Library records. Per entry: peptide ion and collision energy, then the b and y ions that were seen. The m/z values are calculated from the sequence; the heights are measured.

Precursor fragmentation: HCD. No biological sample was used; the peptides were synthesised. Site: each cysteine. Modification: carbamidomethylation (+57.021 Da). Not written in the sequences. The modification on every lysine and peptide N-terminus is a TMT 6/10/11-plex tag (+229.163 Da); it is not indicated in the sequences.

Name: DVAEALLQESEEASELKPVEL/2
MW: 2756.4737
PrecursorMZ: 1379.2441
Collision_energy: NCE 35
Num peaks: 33
261.145 3 y2
345.197 38 b1
444.266 30 b2
457.266 16 y4
515.303 31 b3
644.345 61 b4
715.382 73 b5
814.524 35 y5
828.466 79 b6
927.608 15 y6
941.551 46 b7
1056.650 6 y7
1069.609 23 b8
1143.682 12 y8
1151.115 100 b17(2+)
1198.652 18 b9
1199.641 9 b18(2+)
1214.719 10 y9
1249.176 11 b19(2+)
1285.684 5 b10
1313.697 13 b20(2+)
1343.762 6 y10
1414.726 5 b11
1472.805 3 y11
1543.769 6 b12
1559.837 8 y12
1614.806 4 b13
1688.879 5 y13
1701.838 1 b14
1816.938 4 y14
1830.881 3 b15
1930.022 4 y15
1943.965 4 b16

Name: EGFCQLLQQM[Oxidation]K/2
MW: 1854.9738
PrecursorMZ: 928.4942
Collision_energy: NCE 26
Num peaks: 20
359.213 81 b1
376.276 66 y1
416.234 23 b2
523.311 35 y2
563.303 55 b3
651.370 51 y3
723.333 33 b4
779.428 65 y4
851.392 61 b5
892.512 54 y5
964.476 99 b6
1005.596 27 y6
1077.560 100 b7
1133.655 18 y7
1205.619 70 b8
1293.686 28 y8
1333.677 47 b9
1440.754 5 y9
1480.713 19 b10
1497.776 33 y10

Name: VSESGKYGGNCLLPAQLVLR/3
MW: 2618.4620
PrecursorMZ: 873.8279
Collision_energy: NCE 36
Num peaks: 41
175.119 40 y1
288.203 7 y2
329.239 34 b1
387.271 5 y3
398.756 2 y7(2+)
416.271 9 b2
500.355 6 y4
523.816 17 b6(2+)
545.313 17 b3
591.855 6 y10(2+)
605.348 16 b7(2+)
628.414 6 y5
632.345 9 b4
633.858 11 b8(2+)
662.369 10 b9(2+)
689.367 4 b5
699.451 4 y6
705.898 2 y13(2+)
719.391 17 b10(2+)
796.504 100 y7
799.406 47 b11(2+)
855.948 73 b12(2+)
909.588 28 y8
912.490 97 b13(2+)
966.059 3 y15(2+)
994.569 8 y16(2+)
996.535 15 b15(2+)
1022.672 15 y9
1038.085 21 y17(2+)
1060.564 15 b16(2+)
1102.607 10 y18(2+)
1117.106 7 b17(2+)
1146.123 45 y19(2+)
1166.640 7 b18(2+)
1182.703 13 y10
1209.688 3 b7
1223.182 22 b19(2+)
1296.746 6 y11
1353.767 9 y12
1410.789 19 y13
1573.852 11 y14

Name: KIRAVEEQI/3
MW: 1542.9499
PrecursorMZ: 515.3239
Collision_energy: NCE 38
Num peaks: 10
132.102 21 y1
260.160 2 y2
294.218 2 b1(2+)
350.760 1 b2(2+)
428.810 5 b3(2+)
464.329 3 b4(2+)
513.863 8 b5(2+)
578.384 43 b6(2+)
642.906 100 b7(2+)
706.935 35 b8(2+)

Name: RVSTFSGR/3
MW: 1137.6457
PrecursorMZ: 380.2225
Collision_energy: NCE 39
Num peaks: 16
175.119 92 y1
193.639 35 b1(2+)
232.140 27 y2
233.624 5 y4(2+)
243.174 4 b2(2+)
286.690 6 b3(2+)
319.172 100 y3
337.213 16 b4(2+)
386.271 6 b1
410.748 9 b5(2+)
454.264 16 b6(2+)
466.241 65 y4
482.774 14 b7(2+)
567.289 23 y5
654.321 22 y6
753.389 16 y7

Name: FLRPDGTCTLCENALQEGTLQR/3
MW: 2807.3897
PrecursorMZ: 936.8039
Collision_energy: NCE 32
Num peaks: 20
175.119 29 y1
429.755 100 b5(2+)
574.331 43 y5
639.329 29 b9(2+)
695.871 29 b10(2+)
703.373 29 y6
775.886 29 b11(2+)
831.432 43 y7
840.408 43 b12(2+)
858.503 14 b5
897.429 57 b13(2+)
932.948 57 b14(2+)
944.516 43 y8
989.490 29 b15(2+)
1015.553 29 y9
1016.573 14 b7
1053.519 14 b16(2+)
1129.596 29 y10
1258.639 14 y11
1418.669 29 y12

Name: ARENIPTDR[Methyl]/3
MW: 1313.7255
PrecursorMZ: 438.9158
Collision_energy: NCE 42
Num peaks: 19
189.135 100 y1
229.158 16 b2(2+)
251.635 9 y4(2+)
293.679 8 b3(2+)
301.207 12 b1
304.162 8 y2
350.701 27 b4(2+)
405.209 23 y3
407.243 7 b5(2+)
455.769 4 b6(2+)
457.308 2 b2
502.262 91 y4
507.770 2 y8(2+)
563.806 5 b8(2+)
586.351 3 b3
615.346 8 y5
700.394 9 b4
729.389 5 y6
858.432 7 y7

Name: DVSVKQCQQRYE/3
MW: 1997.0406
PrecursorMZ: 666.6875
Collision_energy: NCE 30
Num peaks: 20
148.060 15 y1
311.124 43 y2
345.197 85 b1
444.266 22 b2
467.225 13 y3
494.316 100 b5(2+)
531.298 20 b3
558.345 74 b6(2+)
595.283 15 y4
630.366 17 b4
638.360 54 b7(2+)
684.848 28 y8(2+)
702.389 59 b8(2+)
723.342 11 y5
734.382 11 y9(2+)
766.419 41 b9(2+)
777.898 30 y10(2+)
827.433 76 y11(2+)
883.373 13 y6
1011.431 9 y7

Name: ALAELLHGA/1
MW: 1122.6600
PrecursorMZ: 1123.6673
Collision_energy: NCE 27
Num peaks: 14
284.135 7 y3
301.207 2 b1
397.219 2 y4
414.291 4 b2
485.328 5 b3
510.303 3 y5
614.371 25 b4
639.346 4 y6
710.383 5 y7
727.455 51 b5
823.467 4 y8
840.539 100 b6
977.598 51 b7
1034.620 16 b8

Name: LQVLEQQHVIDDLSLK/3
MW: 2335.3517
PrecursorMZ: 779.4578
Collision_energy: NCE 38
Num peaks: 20
343.254 30 b1
376.276 57 y1
471.313 75 b2
489.360 24 y2
570.381 100 b3
576.392 38 y3
603.346 14 b8(2+)
652.880 5 b9(2+)
683.465 79 b4
689.476 32 y4
766.935 1 b11(2+)
804.503 21 y5
812.508 87 b5
824.449 2 b12(2+)
919.530 25 y6
940.567 58 b6
1032.614 34 y7
1068.625 60 b7
1131.682 11 y8
1268.741 3 y9

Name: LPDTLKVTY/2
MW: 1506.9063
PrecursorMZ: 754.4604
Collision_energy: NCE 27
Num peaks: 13
343.254 100 b1
440.307 1 b2
555.334 31 b3
563.865 18 b6(2+)
583.337 8 y8(2+)
613.400 32 b7(2+)
656.382 3 b4
663.924 23 b8(2+)
739.455 6 y4
769.466 3 b5
852.539 2 y5
953.587 22 y6
1165.667 73 y8